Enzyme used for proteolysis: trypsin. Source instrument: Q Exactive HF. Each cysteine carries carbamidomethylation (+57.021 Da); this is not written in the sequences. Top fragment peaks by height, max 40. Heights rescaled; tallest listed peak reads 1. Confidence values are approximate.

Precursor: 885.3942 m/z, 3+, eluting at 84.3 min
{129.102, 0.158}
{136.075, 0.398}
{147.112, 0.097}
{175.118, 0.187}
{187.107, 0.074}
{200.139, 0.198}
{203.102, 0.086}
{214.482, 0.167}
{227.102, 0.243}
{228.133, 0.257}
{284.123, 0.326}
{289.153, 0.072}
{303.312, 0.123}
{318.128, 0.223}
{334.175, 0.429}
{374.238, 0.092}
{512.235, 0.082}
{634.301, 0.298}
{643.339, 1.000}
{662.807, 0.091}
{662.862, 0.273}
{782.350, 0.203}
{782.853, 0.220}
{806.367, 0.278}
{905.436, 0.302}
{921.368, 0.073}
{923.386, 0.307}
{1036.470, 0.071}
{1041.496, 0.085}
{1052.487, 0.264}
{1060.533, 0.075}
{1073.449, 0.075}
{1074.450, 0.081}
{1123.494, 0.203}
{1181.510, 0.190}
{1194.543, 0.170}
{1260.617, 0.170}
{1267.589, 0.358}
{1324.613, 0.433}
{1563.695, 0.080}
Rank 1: TTDVTGNCELPEGVEM(ox)VM(diox)PGDNIK (prob. 0.40)
Neutral mass: 2653.161 Da
Assignments:
{129.102, 0.158} [y1-H2O]
{136.075, 0.398} [none]
{147.112, 0.097} [y1]
{175.118, 0.187} [none]
{187.107, 0.074} [none]
{200.139, 0.198} [none]
{203.102, 0.086} [b2]
{214.482, 0.167} [none]
{227.102, 0.243} [none]
{228.133, 0.257} [none]
{284.123, 0.326} [int PEG]
{289.153, 0.072} [none]
{303.312, 0.123} [none]
{318.128, 0.223} [b3]
{334.175, 0.429} [none]
{374.238, 0.092} [y3]
{512.235, 0.082} [int PEGVE]
{634.301, 0.298} [none]
{643.339, 1.000} [y6]
{662.807, 0.091} [none]
{662.862, 0.273} [none]
{782.350, 0.203} [y14++]
{782.853, 0.220} [y14++ M+1]
{806.367, 0.278} [y7]
{905.436, 0.302} [y8]
{921.368, 0.073} [none]
{923.386, 0.307} [none]
{1036.470, 0.071} [none]
{1041.496, 0.085} [none]
{1052.487, 0.264} [none]
{1060.533, 0.075} [none]
{1073.449, 0.075} [b10-H2O]
{1074.450, 0.081} [b10-H2O M+1]
{1123.494, 0.203} [none]
{1181.510, 0.190} [y10]
{1194.543, 0.170} [none]
{1260.617, 0.170} [none]
{1267.589, 0.358} [none]
{1324.613, 0.433} [none]
{1563.695, 0.080} [y14]